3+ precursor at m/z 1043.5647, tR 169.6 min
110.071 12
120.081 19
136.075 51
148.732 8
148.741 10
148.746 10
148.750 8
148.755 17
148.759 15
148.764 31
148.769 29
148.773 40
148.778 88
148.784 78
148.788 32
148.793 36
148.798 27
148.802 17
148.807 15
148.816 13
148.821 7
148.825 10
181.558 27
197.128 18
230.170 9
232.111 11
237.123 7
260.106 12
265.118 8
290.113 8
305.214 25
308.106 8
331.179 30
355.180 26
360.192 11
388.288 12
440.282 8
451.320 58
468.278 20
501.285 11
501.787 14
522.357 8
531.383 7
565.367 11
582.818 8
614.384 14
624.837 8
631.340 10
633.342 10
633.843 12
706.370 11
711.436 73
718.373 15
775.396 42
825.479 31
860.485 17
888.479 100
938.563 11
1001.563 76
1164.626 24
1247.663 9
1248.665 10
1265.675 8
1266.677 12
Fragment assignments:
  451.320 y1 +K[TMTpro]
  614.384 y2 +Y
  711.436 y3 +P
  825.479 y4 +N
  938.563 y5 +I
  468.278 b1 +[TMTpro]-Y
  631.340 b2 +Y
  718.373 b3 +S
  775.396 b4 +G
  888.479 b5 +L
  1001.563 b6 +I
  1164.626 b7 +Y
  1265.675 b8 +T
  1247.663 b8-18
  440.282 a1
  860.485 a5
  232.111 int C[Carbamidomethyl]V-28
  237.123 int YT-28
  260.106 int C[Carbamidomethyl]V
  265.118 int YT
  308.106 int FC[Carbamidomethyl]
  120.081 imm(F)
  136.075 imm(Y)
  305.214 intact tag
  1248.665 b8-18 iso1
  1266.677 b8 iso1
Leading candidate: [TMTpro]-YYSGLIYTYSGLFC[Carbamidomethyl]VVINPYK[TMTpro]
Confidence: near certain, 99%
PTMs: a TMTpro tag on the N-terminus, carbamidomethylation on C14 and a TMTpro tag on K21; Monoisotopic mass: 3127.6590 Da; Precursor error: +4.3 ppm; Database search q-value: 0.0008

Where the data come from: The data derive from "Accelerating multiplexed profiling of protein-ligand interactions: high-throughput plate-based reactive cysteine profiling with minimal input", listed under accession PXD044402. Material from Homo sapiens was analysed. Sample conditions: strain: HEK293T; material: cell lysate; extract: DBIA-labelled cysteine peptides, streptavidin enrichment. The digest was prepared with trypsin. Precursors were fragmented using HCD; instrument: Orbitrap Eclipse.